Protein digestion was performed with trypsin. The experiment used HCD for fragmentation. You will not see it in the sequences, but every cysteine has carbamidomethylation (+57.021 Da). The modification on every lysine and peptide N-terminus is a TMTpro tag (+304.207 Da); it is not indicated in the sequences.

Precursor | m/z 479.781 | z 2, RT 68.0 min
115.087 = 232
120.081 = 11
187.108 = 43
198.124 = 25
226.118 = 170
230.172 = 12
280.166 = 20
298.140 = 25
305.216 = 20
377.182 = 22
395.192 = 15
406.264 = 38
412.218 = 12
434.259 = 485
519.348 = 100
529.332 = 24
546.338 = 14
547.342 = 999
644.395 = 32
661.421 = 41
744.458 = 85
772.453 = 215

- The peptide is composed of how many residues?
  Length: 7 residues.

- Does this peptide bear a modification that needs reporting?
  Negative.

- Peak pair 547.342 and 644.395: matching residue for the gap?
  The peaks are 97.053 apart, matching proline (P) with residue mass 97.053.

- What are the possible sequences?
  LEPAGPA
Estimated probability: 85%
Next best: none close

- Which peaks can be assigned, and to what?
  187.108 y2 | 226.118 y3-H2O | 298.140 int(EPA) | 305.216 tag ion | 412.218 y5 | 519.348 a2 | 529.332 b2-H2O | 547.342 b2 | 644.395 b3 | 744.458 a5 | 772.453 b5

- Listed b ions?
  b2, b3 and b5.

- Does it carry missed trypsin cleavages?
  Zero.

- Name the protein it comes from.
  Conserved oligomeric Golgi complex subunit 8 (COG8, Q96MW5), residues 588 to 594.

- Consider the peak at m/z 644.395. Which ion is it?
  The peak at m/z 644.395 comes from b3, that is, the first 3 residues (LEP), charge 1+.